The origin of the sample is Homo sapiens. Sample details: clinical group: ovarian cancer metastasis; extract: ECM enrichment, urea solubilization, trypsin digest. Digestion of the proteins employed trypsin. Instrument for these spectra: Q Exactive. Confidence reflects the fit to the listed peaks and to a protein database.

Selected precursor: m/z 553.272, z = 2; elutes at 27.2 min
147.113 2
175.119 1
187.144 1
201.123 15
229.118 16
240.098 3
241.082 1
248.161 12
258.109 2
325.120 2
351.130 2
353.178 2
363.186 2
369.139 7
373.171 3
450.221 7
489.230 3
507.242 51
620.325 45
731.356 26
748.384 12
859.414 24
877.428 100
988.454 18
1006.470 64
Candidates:
  VEEQLGSDTK, probability 99%
Modifications: none | Formula: C45H76N12O20 | Explained intensity: 96% | Bonds covered: 9 of 9 | Residues whose order the peaks leave open: none
Marked peaks:
ion	m/z
y1	147.113
a2	201.123
b2	229.118
EQ-H2O internal	240.098
y2	248.161
EQ internal	258.109
y3	363.186
LGSD internal	373.171
y4	450.221
y5-H2O	489.230
y5	507.242
y6	620.325
y7-NH3	731.356
y7	748.384
y8-H2O	859.414
y8	877.428
y9-H2O	988.454
y9	1006.470